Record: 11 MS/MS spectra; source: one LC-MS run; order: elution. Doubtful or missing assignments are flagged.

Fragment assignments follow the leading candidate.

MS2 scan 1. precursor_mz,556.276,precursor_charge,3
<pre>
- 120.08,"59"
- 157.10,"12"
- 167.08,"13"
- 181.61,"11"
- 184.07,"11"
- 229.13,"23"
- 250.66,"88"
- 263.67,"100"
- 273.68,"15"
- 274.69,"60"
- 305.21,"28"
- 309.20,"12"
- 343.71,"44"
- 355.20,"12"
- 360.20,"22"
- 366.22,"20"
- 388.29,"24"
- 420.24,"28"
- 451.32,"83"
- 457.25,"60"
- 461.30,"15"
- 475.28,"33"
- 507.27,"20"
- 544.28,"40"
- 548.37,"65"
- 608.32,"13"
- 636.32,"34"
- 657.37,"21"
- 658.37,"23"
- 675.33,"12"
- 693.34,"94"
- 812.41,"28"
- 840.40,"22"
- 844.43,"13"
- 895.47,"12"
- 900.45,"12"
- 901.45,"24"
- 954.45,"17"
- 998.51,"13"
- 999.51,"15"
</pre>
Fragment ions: y5++ = 229.13; cleaved tag = 305.21; y4+ = 360.20; y5+ = 457.25; b2-H3PO4+ = 475.28; y6+ = 544.28; y7+ = 657.37; y10+ = 900.45
Best candidate: (tmtpro)-TS(ph)PPGGELSPGAGR - likely; else (tmtpro)-T(ph)SPPGGELSPGAGR - unlikely
The fragments leave the site open.
Species: Homo sapiens; Precursor neutral mass: 1665.806 Da

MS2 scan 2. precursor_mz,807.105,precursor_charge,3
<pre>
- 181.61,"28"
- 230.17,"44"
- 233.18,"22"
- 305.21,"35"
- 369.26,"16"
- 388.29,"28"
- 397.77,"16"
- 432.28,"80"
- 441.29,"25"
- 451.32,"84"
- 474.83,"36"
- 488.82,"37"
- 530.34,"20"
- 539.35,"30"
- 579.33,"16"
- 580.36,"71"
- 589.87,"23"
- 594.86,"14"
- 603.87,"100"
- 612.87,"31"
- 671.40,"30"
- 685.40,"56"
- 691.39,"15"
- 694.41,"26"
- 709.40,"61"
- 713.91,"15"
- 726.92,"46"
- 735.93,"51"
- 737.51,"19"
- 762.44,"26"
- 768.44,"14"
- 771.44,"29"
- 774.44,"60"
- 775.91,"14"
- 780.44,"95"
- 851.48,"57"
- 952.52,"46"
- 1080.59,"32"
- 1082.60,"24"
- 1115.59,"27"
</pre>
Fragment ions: cleaved tag = 305.21; b1++ = 369.26; b2++ = 397.77; b3-H3PO4++ = 432.28; y1+ = 451.32; b4-H3PO4++ = 488.82; b5-H3PO4++ = 539.35; b5-H2O++ = 579.33; y2+ = 580.36; b6-H3PO4++ = 603.87; b7-H3PO4++ = 685.40; y3-H2O+ = 691.39; y3+ = 709.40; b8-H3PO4++ = 735.93; b1+ = 737.51; y4-H2O+ = 762.44; b9-H3PO4++ = 771.44; parent-H3PO4+++ = 774.44; b8-H2O++ = 775.91; y4+ = 780.44; y5+ = 851.48; y6+ = 952.52; y7+ = 1115.59
Best candidate: (tmtpro)-K(tmtpro)GS(ph)ITEYTAAEEK(tmtpro) - probable
Modifications: a TMTpro tag on the N-terminus, a TMTpro tag on K1, phosphorylation on S3 and a TMTpro tag on K13; Species: Homo sapiens; Precursor neutral mass: 2418.293 Da

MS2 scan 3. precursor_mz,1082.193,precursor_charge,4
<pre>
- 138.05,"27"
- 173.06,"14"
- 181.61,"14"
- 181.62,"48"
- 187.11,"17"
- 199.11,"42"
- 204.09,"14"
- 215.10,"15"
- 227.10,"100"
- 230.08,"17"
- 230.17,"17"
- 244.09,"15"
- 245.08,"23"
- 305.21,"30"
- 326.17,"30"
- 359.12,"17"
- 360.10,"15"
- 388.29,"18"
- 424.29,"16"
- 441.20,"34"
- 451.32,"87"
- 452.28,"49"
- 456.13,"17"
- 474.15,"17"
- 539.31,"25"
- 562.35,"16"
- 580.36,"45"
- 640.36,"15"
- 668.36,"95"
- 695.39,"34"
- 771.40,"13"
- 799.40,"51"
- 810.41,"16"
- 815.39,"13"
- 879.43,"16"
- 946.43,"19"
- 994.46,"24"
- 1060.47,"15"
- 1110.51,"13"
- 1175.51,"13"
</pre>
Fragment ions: internal GD = 173.06; internal DV-CO = 187.11; internal PE-CO = 199.11; internal DV = 215.10; internal PE = 227.10; internal GGD = 230.08; internal QD = 244.09; internal DE = 245.08; cleaved tag = 305.21; internal DLP = 326.17; internal GGDE = 359.12; internal DED = 360.10; a1+ = 424.29; internal PEVD = 441.20; y1+ = 451.32; b1+ = 452.28; b2+ = 539.31; y2-H2O+ = 562.35; y2+ = 580.36; a3+ = 640.36; b3+ = 668.36; y3+ = 695.39; a4+ = 771.40; b4+ = 799.40; y4+ = 810.41; y5-H3PO4+ = 879.43; b5+ = 946.43; y6-H3PO4+ = 994.46; b6+ = 1060.47; b7-CH4SO+ = 1110.51
Best candidate: (tmtpro)-FSEMM(ox)NNMGGDEDVDLPEVDGADDDSQDS(ph)DDEK(tmtpro) - probable
Modifications: a TMTpro tag on the N-terminus, oxidation on M5, phosphorylation on S29 and a TMTpro tag on K33; Species: Homo sapiens; Precursor neutral mass: 4324.743 Da

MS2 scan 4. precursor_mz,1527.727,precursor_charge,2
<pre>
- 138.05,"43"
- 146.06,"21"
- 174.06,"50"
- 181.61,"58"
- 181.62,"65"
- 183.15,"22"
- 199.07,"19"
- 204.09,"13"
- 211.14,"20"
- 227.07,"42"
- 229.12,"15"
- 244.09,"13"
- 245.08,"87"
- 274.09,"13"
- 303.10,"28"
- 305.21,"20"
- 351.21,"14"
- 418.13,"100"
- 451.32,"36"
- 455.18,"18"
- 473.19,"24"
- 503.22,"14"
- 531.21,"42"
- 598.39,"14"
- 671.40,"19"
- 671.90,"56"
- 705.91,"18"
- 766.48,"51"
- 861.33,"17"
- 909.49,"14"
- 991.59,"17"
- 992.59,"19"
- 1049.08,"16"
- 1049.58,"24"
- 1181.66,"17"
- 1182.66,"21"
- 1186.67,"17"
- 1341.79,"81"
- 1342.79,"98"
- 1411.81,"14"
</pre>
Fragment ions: a1+ = 146.06; b1+ = 174.06; b2+ = 303.10; cleaved tag = 305.21; internal PPR = 351.21; b3+ = 418.13; y1+ = 451.32; internal EDLD = 473.19; a4+ = 503.22; b4+ = 531.21; y2+ = 598.39; y4+ = 766.48; b7+ = 861.33; y6+ = 991.59; y6+ isotope = 992.59; y9+ = 1341.79; y9+ isotope = 1342.79
Best candidate: (ac)-MEDLDQSPLVSSSDS(ph)PPRPQPAFK(tmtpro) - probable
Modifications: acetylation on the N-terminus, phosphorylation on S15 and a TMTpro tag on K24; Species: Homo sapiens; Precursor neutral mass: 3053.439 Da

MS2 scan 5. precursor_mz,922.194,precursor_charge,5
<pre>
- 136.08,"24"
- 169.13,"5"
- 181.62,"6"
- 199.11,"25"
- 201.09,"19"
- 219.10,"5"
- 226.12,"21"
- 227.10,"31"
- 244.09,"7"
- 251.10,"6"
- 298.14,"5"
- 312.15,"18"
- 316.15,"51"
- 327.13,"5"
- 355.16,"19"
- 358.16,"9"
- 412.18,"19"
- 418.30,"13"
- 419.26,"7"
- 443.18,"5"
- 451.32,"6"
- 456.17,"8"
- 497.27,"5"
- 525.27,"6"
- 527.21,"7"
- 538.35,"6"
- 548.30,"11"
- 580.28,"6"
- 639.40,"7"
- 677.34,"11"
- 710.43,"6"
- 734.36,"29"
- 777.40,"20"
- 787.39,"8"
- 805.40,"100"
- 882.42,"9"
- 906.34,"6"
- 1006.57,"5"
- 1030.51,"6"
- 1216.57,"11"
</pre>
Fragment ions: immonium Y = 136.08; internal EP-CO = 199.11; y2-H2O+ = 201.09; y2+ = 219.10; internal PQ = 226.12; internal EP = 227.10; internal NE = 244.09; y3-H2O+ = 298.14; internal PVD = 312.15; y3+ = 316.15; internal PDN = 327.13; internal PQE = 355.16; internal LED = 358.16; internal PQEG = 412.18; b1+ = 419.26; internal PSEE = 443.18; internal PDNE = 456.17; internal PQEGI = 525.27; internal PDNEA = 527.21; b2+ = 548.30; b3+ = 677.34; b4+ = 734.36; a5+ = 777.40; b5-H2O+ = 787.39; b5+ = 805.40; b7+ = 1030.51; b9+ = 1216.57
Best candidate: (tmtpro)-NEEGAPQEGILEDM(ox)PVDPDNEAYEMPSEEGYQDYEPEA - unlikely; else (tmtpro)-NEEGAPQEGILEDMPVDPDNEAYEM(ox)PSEEGYQDYEPEA - unlikely
The fragments leave the site open.
Precursor neutral mass: 4605.934 Da

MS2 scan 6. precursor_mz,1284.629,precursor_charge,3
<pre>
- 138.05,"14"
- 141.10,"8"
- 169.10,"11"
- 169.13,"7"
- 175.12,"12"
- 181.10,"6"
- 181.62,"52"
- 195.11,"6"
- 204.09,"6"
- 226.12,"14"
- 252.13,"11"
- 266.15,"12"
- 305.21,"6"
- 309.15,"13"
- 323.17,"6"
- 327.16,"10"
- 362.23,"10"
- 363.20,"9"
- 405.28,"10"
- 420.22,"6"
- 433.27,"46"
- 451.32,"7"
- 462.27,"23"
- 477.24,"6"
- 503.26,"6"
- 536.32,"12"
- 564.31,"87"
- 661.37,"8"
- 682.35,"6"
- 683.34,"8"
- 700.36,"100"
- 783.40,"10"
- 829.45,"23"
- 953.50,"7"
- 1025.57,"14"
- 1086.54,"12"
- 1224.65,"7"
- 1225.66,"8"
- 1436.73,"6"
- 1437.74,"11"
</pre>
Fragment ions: internal PA-CO = 141.10; internal PA = 169.10; y1+ = 175.12; internal PP = 195.11; internal PAG = 226.12; internal PPG = 252.13; internal PPA = 266.15; cleaved tag = 305.21; internal APPG = 323.17; internal PAGT = 327.16; b1+ = 362.23; internal PPAP = 363.20; a2+ = 405.28; internal PAPPG = 420.22; b2+ = 433.27; internal PPAPV = 462.27; a3+ = 536.32; b3+ = 564.31; b4+ = 661.37; y6-H2O+ = 682.35; y6-NH3+ = 683.34; y6+ = 700.36; y7-H3PO4+ = 783.40; b6+ = 829.45; y9-H3PO4+ = 953.50; b8+ = 1025.57; y12-H3PO4+ = 1224.65; y12-H3PO4+ isotope = 1225.66; y14-H3PO4+ = 1436.73
Best candidate: (tmtpro)-GAMPPAPVPAGTPAPPGPATMM(ox)PDGTLGLT(ph)PPTTER - possible; else (tmtpro)-GAMPPAPVPAGTPAPPGPATM(ox)MPDGTLGLT(ph)PPTTER - possible
The fragments leave the site open.
Species: Homo sapiens; Precursor neutral mass: 3850.865 Da

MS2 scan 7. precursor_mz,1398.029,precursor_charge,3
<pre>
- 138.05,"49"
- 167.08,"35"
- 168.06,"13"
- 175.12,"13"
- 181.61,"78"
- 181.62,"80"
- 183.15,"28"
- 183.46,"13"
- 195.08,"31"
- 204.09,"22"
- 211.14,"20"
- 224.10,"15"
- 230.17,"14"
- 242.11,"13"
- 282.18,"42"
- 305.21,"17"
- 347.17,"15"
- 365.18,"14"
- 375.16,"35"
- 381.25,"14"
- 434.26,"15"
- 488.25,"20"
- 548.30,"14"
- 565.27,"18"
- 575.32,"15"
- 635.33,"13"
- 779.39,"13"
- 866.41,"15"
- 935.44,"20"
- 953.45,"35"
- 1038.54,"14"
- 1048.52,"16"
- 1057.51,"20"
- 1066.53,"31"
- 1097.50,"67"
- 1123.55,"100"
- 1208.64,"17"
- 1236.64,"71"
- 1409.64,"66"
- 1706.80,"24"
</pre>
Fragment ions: y1+ = 175.12; internal IP-CO = 183.15; internal IP = 211.14; internal PGS-H2O = 224.10; internal PGS = 242.11; internal PIA = 282.18; cleaved tag = 305.21; internal IGIP = 381.25; b1+ = 434.26; b2+ = 548.30; y5+ = 565.27; b3+ = 635.33; b5+ = 779.39; b6+ = 866.41; b7-H2O+ = 935.44; b7+ = 953.45; a8+ = 1038.54; b8-H2O+ = 1048.52; y22++ = 1057.51; b8+ = 1066.53; y10+ = 1097.50; b9+ = 1123.55; a10+ = 1208.64; b10+ = 1236.64; y14+ = 1409.64
Best candidate: (tmtpro)-ENSGSSSIGIPIAVPTPS(ph)PPTIGPAAPGSAPGSQYGTMTR - possible; else (tmtpro)-ENSGSSSIGIPIAVPT(ph)PSPPTIGPAAPGSAPGSQYGTMTR - unlikely
The fragments leave the site open.
Species: Homo sapiens; Precursor neutral mass: 4191.065 Da

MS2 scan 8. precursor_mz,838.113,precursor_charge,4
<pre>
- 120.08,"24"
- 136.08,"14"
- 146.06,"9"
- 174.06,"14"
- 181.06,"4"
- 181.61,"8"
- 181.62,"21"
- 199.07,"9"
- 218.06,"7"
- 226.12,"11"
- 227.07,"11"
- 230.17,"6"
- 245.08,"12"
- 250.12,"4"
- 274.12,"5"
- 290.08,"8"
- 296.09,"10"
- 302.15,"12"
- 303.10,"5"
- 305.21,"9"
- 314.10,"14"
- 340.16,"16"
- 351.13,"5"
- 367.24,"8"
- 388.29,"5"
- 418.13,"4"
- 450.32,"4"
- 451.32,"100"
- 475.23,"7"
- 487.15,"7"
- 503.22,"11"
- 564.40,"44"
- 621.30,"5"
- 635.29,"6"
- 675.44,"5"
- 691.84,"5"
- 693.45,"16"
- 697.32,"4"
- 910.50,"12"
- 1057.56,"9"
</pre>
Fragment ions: immonium F = 120.08; immonium Y = 136.08; a1+ = 146.06; b1+ = 174.06; internal GC(cam) = 218.06; internal PQ = 226.12; internal ED-H2O = 227.07; internal ED = 245.08; internal C(cam)E = 290.08; b2+ = 303.10; cleaved tag = 305.21; internal PQN = 340.16; internal PLR = 367.24; b3+ = 418.13; y1+ = 451.32; b4-H2O+ = 487.15; internal PQNY = 503.22; y2+ = 564.40; y3-H2O+ = 675.44; y3+ = 693.45; y5+ = 910.50; y6+ = 1057.56
Best candidate: (ac)-MEDSMDMDM(ox)S(ph)PLRPQNYLFGC(cam)ELK(tmtpro) - unlikely; else (ac)-MEDSMDM(ox)DMS(ph)PLRPQNYLFGC(cam)ELK(tmtpro) - unlikely; else (ac)-MEDSM(ox)DMDMS(ph)PLRPQNYLFGC(cam)ELK(tmtpro) - unlikely; else (ac)-MEDS(ph)M(ox)DMDMSPLRPQNYLFGC(cam)ELK(tmtpro) - unlikely
The fragments leave the site open.
Species: Homo sapiens; Precursor neutral mass: 3348.423 Da

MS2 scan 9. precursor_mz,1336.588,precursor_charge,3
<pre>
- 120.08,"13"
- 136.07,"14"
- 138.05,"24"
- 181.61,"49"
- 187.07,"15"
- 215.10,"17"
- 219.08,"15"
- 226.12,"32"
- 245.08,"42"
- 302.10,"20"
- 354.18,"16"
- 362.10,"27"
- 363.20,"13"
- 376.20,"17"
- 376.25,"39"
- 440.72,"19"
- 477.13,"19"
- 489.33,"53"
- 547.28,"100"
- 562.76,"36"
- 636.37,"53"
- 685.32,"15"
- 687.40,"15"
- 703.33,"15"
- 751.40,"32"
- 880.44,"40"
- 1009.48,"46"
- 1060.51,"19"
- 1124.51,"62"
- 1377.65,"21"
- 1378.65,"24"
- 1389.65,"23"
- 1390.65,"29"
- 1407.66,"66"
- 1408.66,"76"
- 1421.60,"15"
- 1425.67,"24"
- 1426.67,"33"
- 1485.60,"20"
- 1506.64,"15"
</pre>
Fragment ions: immonium F = 120.08; immonium Y = 136.07; internal DA = 187.07; internal DV = 215.10; internal PQ = 226.12; internal DE = 245.08; internal DAD = 302.10; internal PQQ = 354.18; internal DMD = 362.10; y3+ = 363.20; b1+ = 376.25; internal DMDD = 477.13; b2+ = 489.33; y5+ = 547.28; b3+ = 636.37; b4-CH4SO+ = 687.40; y7-H3PO4+ = 703.33; b4+ = 751.40; b5+ = 880.44; b6+ = 1009.48; b7-CH4SO+ = 1060.51; b7+ = 1124.51; y13-H3PO4+ = 1407.66; y13-H3PO4+ isotope = 1408.66; b10-CH4SO+ = 1421.60; b10+ = 1485.60
Best candidate: (tmtpro)-ALM(ox)DEEDMDDVVDADEYLIPQQGFFSS(ph)PSTSR - likely; else (tmtpro)-ALM(ox)DEEDMDDVVDADEYLIPQQGFFS(ph)SPSTSR - unlikely
The fragments leave the site open.
Species: Homo sapiens; Precursor neutral mass: 4006.742 Da

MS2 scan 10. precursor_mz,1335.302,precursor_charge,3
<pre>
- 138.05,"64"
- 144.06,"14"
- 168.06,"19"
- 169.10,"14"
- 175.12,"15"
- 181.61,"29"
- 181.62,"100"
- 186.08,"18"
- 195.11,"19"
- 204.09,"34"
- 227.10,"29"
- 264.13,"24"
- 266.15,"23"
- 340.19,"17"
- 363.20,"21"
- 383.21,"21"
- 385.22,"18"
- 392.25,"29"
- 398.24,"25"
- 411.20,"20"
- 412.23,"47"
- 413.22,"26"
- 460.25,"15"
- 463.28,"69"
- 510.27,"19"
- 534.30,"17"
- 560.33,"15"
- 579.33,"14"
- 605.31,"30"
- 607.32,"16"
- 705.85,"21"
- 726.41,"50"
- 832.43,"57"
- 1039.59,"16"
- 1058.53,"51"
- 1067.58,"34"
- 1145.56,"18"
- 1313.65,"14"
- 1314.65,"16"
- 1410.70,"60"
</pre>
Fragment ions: y1+ = 175.12; internal APP = 266.15; internal PEL = 340.19; internal PPPA = 363.20; b1+ = 392.25; internal PPAF = 413.22; internal PPPPA = 460.25; b2+ = 463.28; internal PPPAF = 510.27; b3+ = 560.33; internal PPPPAF = 607.32; y14++ = 705.85; b5-H3PO4+ = 726.41; y8+ = 832.43; y10+ = 1058.53; b8-H3PO4+ = 1067.58; y11+ = 1145.56; y13+ = 1313.65; y13+ isotope = 1314.65; y14+ = 1410.70
Best candidate: (tmtpro)-SAPPS(ph)PPFPPPPAFPELAAC(cam)T(ph)PPASPEPMSALASR - probable
Modifications: a TMTpro tag on the N-terminus, phosphorylation on S5, carbamidomethylation on C20 and phosphorylation on T21; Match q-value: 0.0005; Species: Homo sapiens; Precursor neutral mass: 4002.884 Da

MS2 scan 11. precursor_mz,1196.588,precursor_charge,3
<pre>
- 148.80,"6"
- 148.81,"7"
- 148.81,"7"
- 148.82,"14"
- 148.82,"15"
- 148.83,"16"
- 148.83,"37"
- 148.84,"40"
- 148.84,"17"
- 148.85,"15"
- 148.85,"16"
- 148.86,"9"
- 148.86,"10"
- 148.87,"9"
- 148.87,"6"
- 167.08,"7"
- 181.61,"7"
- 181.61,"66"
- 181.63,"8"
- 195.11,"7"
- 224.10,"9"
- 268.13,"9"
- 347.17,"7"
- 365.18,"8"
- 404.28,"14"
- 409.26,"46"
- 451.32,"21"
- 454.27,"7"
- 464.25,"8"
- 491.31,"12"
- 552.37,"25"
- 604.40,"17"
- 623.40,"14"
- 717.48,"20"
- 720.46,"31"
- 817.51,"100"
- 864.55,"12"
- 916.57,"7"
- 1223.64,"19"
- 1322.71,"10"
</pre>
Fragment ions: internal PP = 195.11; b1+ = 404.28; y5++ = 409.26; y1+ = 451.32; b2+ = 491.31; y2+ = 552.37; b3+ = 604.40; y3+ = 623.40; b4+ = 717.48; y4+ = 720.46; y5+ = 817.51; b5+ = 864.55; y6+ = 916.57; b8+ = 1223.64; b9+ = 1322.71
Best candidate: (tmtpro)-VSLLFEDDVDS(ph)GGSLFGS(ph)PPTSVPPATK(tmtpro) - unlikely; else (tmtpro)-VSLLFEDDVDSGGSLFGS(ph)PPTS(ph)VPPATK(tmtpro) - unlikely; else (tmtpro)-VSLLFEDDVDSGGS(ph)LFGS(ph)PPTSVPPATK(tmtpro) - unlikely; else (tmtpro)-VSLLFEDDVDSGGSLFGS(ph)PPT(ph)SVPPATK(tmtpro) - unlikely
The fragments leave the site open.
Precursor neutral mass: 3586.742 Da

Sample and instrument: The analysed material came from Homo sapiens. The study asks how inhibition of Aurora kinase B with barasertib changes protein phosphorylation in wild-type and Cdh1 mutant RPE1 cells. Conditions were multiplexed with TMT16 labelling, and phosphopeptides were enriched and analysed; both runs hold the pooled labelled mix. Conditions of this sample: strain: RPE1; material: cells; tmt mix: wild type and Cdh1 mutant, barasertib and untreated. The protease used was trypsin. MS2 spectra: HCD, acquired on Orbitrap Eclipse.